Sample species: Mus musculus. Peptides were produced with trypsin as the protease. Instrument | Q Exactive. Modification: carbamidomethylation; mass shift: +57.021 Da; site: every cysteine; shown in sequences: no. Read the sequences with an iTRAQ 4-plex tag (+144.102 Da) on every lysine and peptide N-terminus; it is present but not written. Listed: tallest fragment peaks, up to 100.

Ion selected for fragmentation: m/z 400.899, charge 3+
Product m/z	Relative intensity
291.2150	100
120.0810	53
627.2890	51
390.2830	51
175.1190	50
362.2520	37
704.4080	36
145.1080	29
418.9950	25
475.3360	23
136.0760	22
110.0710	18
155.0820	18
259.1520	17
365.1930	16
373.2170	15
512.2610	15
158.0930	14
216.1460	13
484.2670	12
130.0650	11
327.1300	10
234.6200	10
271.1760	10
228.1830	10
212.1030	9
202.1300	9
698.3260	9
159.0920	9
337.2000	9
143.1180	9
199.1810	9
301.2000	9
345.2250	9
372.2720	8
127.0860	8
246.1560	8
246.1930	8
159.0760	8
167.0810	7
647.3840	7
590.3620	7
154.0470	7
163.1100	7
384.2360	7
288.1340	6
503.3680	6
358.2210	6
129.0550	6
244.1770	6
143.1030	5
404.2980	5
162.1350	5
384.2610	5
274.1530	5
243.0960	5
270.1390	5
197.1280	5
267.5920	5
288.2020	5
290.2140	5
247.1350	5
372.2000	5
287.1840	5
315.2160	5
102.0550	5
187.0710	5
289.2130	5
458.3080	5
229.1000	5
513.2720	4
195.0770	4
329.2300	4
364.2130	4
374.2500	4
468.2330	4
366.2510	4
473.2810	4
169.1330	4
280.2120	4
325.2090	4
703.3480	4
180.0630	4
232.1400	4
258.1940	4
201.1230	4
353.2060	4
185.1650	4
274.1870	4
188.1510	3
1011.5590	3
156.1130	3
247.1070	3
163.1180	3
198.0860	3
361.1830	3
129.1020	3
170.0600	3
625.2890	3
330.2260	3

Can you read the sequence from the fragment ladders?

The precursor m/z of 400.899 at charge 3+ translates to a neutral mass of 1199.675 Da.

The y series goes from the C-terminus, and its starting value is water plus a proton (19.018):
y1 291.2150: +272.1972 = K(+144.10)
y2 390.2830: +99.0680 = V
y3 503.3680: +113.0850 = L/I
Delta mass, final y ion to intact peptide (MH+): 697.31 = unidentified residues

b ladder from the N-terminus, baseline proton = 1.007:
b1 202.1300: +201.1227 = G with the terminal +144.10
b2 365.1930: +163.0630 = Y
b3 512.2610: +147.0680 = F
b4 627.2890: +115.0280 = D
b5 698.3260: +71.0370 = A
Interval from the last b ion to the full peptide (MH+ less H2O): 484.35 = unidentified residues

Sequence matched: GYFDALVK (theoretical mass 1199.679 Da). Telling L from I takes more than these masses.

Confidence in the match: confident
Matched peaks: 291.2150 is y1 +K, 390.2830 is y2 +V, 503.3680 is y3 +L, 202.1300 is b1 +G, 365.1930 is b2 +Y, 512.2610 is b3 +F, 627.2890 is b4 +D, 698.3260 is b5 +A, 274.1870 is y1-NH3, 372.2720 is y2-H2O, 337.2000 is a2, 484.2670 is a3, 120.0810 is Imm-F, 136.0760 is Imm-Y, 145.1080 is cleaved tag